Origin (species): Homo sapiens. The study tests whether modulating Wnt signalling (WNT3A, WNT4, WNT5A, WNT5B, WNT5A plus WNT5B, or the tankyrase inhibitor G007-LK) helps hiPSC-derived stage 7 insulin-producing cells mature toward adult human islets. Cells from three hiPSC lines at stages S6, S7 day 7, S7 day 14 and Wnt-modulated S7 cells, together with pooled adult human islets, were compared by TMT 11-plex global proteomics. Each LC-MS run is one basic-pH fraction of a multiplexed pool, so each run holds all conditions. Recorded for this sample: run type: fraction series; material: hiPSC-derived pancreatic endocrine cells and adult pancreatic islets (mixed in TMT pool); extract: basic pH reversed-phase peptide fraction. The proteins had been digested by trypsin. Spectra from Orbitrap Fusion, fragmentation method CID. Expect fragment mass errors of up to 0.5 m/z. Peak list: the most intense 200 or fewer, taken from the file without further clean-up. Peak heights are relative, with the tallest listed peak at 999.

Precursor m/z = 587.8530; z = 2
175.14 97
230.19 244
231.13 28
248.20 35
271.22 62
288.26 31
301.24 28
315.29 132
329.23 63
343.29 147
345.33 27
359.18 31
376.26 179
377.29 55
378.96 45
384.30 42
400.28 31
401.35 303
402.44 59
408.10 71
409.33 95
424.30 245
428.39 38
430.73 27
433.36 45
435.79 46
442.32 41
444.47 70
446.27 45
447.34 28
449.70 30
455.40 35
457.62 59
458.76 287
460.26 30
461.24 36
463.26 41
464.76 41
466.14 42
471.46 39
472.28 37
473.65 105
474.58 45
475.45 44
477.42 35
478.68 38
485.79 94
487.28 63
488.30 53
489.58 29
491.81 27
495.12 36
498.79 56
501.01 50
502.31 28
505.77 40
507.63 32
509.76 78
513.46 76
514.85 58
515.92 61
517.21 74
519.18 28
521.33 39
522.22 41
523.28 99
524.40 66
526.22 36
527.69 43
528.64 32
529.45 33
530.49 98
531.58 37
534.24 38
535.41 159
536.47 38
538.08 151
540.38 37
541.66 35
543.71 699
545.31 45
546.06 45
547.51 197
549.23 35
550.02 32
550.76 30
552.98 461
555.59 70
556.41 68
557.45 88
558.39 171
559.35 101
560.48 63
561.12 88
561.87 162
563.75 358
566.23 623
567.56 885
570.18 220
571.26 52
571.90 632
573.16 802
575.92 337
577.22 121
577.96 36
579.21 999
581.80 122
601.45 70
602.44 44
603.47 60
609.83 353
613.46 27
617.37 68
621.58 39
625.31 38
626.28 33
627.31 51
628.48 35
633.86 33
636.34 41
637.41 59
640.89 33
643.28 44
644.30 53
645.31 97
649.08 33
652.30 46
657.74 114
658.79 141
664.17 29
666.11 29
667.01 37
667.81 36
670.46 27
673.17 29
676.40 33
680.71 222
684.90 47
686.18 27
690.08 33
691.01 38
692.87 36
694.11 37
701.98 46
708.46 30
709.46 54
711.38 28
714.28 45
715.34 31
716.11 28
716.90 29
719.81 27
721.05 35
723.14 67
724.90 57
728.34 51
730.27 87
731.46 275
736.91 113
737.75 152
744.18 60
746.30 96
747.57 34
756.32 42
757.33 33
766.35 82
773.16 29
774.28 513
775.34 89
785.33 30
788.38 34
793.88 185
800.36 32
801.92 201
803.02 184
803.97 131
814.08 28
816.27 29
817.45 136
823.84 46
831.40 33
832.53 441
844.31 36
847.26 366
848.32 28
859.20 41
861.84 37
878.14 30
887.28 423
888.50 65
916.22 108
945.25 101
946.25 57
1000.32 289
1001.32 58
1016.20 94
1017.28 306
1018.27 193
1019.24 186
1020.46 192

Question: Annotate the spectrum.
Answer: y1 175.14 | y2 288.26 | a1 315.29 | b1 343.29 | y3 401.35 | y3 isotope 402.44 | y4 or a3 530.49 | b3 558.39 | prec-H2O++ 579.21 | b4 645.31 | y6 731.46 | b5 774.28 | b5 isotope 775.34 | y7 832.53 | b6 887.28

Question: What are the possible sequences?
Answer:
- (+229.16)-LTNSEIIR 99%

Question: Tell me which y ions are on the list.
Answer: y1, y2, y3, y6 and y7.

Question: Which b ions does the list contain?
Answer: b1, b3, b4, b5 and b6.